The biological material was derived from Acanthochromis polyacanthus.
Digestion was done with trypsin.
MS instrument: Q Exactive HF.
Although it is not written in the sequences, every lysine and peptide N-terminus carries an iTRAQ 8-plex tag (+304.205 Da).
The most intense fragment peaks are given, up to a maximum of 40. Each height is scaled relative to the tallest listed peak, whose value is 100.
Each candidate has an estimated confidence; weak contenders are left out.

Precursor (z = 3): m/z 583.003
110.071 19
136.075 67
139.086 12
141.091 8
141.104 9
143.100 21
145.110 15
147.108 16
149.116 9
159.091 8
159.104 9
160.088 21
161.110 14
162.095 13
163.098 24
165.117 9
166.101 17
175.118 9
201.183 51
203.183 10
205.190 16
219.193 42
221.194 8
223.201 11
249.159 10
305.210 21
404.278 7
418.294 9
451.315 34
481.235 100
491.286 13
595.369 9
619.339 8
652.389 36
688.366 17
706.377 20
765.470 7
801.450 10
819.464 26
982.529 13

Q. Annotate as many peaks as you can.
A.
451.315 → y1
595.369 → y3
652.389 → y4
765.470 → y5
491.286 → b1
619.339 → b2
706.377 → b3
819.464 → b4
982.529 → b5
688.366 → b3-H2O
801.450 → b4-H2O
136.075 → imm. Y
159.091 → imm. W
305.210 → whole tag

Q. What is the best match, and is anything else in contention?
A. WQSLYIGGSK
Match probability: 0.99
Lower-ranked matches: -